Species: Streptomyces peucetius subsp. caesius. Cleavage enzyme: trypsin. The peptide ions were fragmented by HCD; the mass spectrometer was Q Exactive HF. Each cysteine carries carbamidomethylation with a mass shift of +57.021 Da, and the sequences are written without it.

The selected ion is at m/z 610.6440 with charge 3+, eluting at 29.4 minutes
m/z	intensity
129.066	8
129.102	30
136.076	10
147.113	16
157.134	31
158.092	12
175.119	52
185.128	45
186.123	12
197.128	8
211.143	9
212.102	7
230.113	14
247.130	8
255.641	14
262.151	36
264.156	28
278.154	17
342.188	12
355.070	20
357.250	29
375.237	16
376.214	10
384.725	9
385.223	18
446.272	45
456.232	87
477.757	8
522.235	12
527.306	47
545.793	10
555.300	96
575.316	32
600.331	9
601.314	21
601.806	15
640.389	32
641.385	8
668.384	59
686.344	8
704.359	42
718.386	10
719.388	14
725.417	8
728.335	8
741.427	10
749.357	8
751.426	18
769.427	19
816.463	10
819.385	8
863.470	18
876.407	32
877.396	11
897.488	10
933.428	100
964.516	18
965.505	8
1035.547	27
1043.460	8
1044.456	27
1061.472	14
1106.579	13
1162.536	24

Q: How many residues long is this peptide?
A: The peptide has 17 residues.

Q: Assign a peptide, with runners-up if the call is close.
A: RGQNVLTQGGDEEALSR (almost certain, 99%)

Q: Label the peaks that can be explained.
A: 933.43 y9; 555.30 b5; 456.23 b4; 668.38 b6; 175.12 y1; 527.31 a5; 185.13 internal-AL; 446.27 y4; 704.36 y6; 262.15 y2; 640.39 a6; 575.32 y5; 876.41 y8; 157.13 internal-AL-CO; 1044.46 y10-NH3; 1162.54 y11; 769.43 b7; 385.22 b7^2+; 751.43 b7-H2O; 278.15 b5^2+; 375.24 y3; 230.11 internal-TQ; 158.09 y1-NH3; 342.19 b3; 376.21 b7-H2O^2+; 897.49 b8; 686.34 y6-H2O; 819.39 y7; 477.76 b9^2+; 212.10 internal-TQ-H2O

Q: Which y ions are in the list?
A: y1, y2, y3, y4, y5, y6, y7, y8, y9 and y11.

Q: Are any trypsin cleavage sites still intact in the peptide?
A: 1, namely after R1.

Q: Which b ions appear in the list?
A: b3, b4, b5, b6, b7, b8 and b9.